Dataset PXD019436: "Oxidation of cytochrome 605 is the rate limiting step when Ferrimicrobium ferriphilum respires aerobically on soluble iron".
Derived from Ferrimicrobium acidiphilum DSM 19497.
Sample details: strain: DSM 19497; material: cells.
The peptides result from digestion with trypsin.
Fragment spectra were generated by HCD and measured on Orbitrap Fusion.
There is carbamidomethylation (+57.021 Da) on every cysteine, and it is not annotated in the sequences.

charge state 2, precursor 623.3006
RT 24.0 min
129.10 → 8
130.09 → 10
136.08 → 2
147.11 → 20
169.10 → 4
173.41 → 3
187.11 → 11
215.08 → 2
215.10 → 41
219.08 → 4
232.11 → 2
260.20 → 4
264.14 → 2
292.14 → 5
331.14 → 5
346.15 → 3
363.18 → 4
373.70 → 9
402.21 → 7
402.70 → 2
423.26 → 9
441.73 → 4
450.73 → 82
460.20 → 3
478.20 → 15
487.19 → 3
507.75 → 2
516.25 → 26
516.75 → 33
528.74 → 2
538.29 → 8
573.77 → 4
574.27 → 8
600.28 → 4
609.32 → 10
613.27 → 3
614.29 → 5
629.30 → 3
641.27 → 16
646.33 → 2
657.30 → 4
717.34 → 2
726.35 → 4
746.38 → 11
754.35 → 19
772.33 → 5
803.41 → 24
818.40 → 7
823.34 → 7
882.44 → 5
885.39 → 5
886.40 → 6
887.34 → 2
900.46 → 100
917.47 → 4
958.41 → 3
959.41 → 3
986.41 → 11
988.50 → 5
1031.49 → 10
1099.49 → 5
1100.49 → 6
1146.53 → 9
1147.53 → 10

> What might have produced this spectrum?
VDMPGHADYIK
Probability correct: 0.99

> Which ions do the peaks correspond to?
ion	m/z
y1-H2O	129.10
y1-NH3	130.09
immonium Y	136.08
y1	147.11
a2	187.11
b2	215.10
y2	260.20
int. PGH	292.14
b3	346.15
int. PGHA	363.18
y6^2	373.70
y7^2	402.21
y3	423.26
y8-H2O^2	441.73
y8^2	450.73
int. PGHAD	478.20
y9^2	516.25
y9^2 isotope	516.75
y4	538.29
y10^2	573.77
y5	609.32
precursor-H2O^2	614.29
int. PGHADY	641.27
y6	746.38
y7	803.41
b8	823.34
y8-H2O	882.44
y8	900.46
a9	958.41
b9	986.41
y9	1031.49
b10	1099.49
b10 isotope	1100.49
y10	1146.53
y10 isotope	1147.53

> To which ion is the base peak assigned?
m/z 900.46 is y8: the last 8 residues (PGHADYIK), charge 1+.